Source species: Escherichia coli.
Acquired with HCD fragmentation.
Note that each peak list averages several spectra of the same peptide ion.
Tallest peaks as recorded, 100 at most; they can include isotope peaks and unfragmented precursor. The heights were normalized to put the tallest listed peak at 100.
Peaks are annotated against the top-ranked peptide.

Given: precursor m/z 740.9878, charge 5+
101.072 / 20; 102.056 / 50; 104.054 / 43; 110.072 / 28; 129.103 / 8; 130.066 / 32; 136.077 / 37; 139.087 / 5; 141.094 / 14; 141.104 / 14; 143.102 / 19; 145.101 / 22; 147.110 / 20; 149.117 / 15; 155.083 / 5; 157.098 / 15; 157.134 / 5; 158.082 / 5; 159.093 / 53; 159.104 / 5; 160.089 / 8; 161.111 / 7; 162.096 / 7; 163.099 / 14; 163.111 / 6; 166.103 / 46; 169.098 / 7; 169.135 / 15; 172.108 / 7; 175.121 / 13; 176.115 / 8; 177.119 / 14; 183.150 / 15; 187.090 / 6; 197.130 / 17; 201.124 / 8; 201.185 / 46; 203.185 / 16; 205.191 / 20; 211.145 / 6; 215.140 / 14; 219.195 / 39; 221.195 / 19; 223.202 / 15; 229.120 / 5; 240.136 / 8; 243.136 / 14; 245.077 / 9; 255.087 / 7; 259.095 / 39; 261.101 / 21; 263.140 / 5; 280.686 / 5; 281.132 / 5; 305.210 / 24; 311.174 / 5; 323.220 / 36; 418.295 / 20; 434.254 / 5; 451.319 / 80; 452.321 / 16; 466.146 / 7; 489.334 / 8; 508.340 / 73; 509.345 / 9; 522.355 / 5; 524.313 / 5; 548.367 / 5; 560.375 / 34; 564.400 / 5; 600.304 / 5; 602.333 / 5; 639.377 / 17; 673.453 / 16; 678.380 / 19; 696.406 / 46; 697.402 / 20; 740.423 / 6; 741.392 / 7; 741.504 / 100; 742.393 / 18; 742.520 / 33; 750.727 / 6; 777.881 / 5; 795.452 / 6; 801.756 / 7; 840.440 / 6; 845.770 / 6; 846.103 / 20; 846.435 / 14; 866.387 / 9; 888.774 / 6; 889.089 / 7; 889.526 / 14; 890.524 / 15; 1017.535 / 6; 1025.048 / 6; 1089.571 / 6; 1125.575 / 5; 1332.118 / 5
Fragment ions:
imm(Q): 101.072
imm(E): 102.056
imm(M): 104.054
imm(H): 110.072
imm(W): 159.093
intact tag: 305.210
b1: 418.295
y1: 451.319
y1 M+1: 452.321
b2: 489.334
y2: 508.340
y2 M+1: 509.345
b3: 560.375
y3: 639.377
b4: 673.453
y4: 696.406
y4 M+1: 697.402
y5: 795.452
b21+++: 845.770
b22+++: 888.774
b6: 889.526
b6 M+1: 890.524
b16++: 1025.048
Match: (itraq8)-LAAITDWTAEN(deam)VHHAIQATADELEVGMGK(itraq8)
Conf.: very likely
Formula: C148[13C]14H258N42[15N]2O52S
Explained intensity: 36%
Bonds covered: 13 of 28
Protein match: Glutamate--tRNA ligase (gltX, P04805)